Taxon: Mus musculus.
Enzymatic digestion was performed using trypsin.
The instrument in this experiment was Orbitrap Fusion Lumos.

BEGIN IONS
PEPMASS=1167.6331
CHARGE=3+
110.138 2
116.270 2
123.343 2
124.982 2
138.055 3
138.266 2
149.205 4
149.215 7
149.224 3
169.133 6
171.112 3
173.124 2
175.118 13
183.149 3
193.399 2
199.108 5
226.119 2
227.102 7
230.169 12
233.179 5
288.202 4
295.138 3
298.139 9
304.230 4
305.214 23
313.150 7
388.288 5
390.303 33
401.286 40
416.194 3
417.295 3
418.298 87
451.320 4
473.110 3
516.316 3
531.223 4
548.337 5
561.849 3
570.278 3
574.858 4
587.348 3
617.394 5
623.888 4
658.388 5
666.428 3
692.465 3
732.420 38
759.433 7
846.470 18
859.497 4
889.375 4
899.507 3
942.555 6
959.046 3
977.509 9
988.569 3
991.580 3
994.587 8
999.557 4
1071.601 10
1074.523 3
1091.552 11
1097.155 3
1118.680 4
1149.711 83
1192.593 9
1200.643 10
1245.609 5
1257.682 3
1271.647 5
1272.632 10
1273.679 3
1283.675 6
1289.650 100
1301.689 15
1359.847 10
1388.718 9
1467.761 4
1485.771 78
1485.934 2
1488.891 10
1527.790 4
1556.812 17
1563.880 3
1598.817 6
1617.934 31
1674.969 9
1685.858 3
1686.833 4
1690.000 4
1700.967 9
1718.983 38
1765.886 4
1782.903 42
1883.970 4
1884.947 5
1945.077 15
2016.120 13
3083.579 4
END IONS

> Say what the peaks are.
175.118,y1
288.202,y2
401.286,y3
516.316,y4
587.348,y5
658.388,y6
759.433,y7
846.470,y8
977.509,y9
1091.552,y10
1192.593,y11
1289.650,y12
1388.718,y13
1485.771,y14
1556.812,y15
1685.858,y16
1782.903,y17
1883.970,y18
3083.579,y26
418.298,b1
1149.711,b5
623.888,b6++
1359.847,b7
1488.891,b8
1617.934,b9
1718.983,b10
1945.077,b12
2016.120,b13
1074.523,y10-NH3
1271.647,y12-H2O
1272.632,y12-NH3
1467.761,y14-H2O
1765.886,y17-NH3
1700.967,b10-H2O
899.507,b11-H2O++
999.557,b13-H2O++
1598.817,b25-NH3++
390.303,a1
171.112,int TP-CO
199.108,int TP
227.102,int PE
295.138,int PTN-H2O
298.139,int PEA
313.150,int PTN
531.223,int PTNMS
548.337,int K(+304.21)D
570.278,int PLEET
617.394,int PSK(+304.21)
732.420,int PSK(+304.21)D
942.555,int PSK(+304.21)DPL
305.214,cleaved tag

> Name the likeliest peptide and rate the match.
(+304.21)-IPSK(+304.21)DPLEETPEAPVPTNMSTAADLLR
P(correct): 99%
Other possibilities: none

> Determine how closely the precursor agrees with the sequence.
The expected m/z is 1167.6316, making the error +1.3 ppm.

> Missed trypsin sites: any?
Yes: after K4 (1 in all).